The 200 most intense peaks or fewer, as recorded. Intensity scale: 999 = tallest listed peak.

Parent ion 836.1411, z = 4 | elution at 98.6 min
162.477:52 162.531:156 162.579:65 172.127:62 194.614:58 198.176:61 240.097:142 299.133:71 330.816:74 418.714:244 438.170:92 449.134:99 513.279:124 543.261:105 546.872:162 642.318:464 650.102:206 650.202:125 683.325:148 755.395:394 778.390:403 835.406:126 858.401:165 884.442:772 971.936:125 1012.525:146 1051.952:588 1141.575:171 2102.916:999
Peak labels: 683.325 = y5, 971.936 = y15^2+, 2102.916 = y16 +C[+57.0215], 1051.952 = y16^2+, 513.279 = b4, 642.318 = b5 +E, 755.395 = b6 +L, 884.442 = b7 +E, 1012.525 = b8 +Q
Best candidate: NRIEELEQQVC[+57.0215]DLC[+57.0215]QENVC[+57.0215]LKDQHQR, 0.90
Elemental formula: C134H221N45O49S3
Protein: IQ motif and SEC7 domain-containing protein 1 isoform X1 (iqsec1b, A0A6P6QDF7)

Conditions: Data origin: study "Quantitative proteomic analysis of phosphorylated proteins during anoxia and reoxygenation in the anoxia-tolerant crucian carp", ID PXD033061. Organism: Carassius carassius. The sample: material: brain; extract: phosphopeptides (TiO2 enrichment). The digest was prepared with trypsin. Recorded on Q Exactive.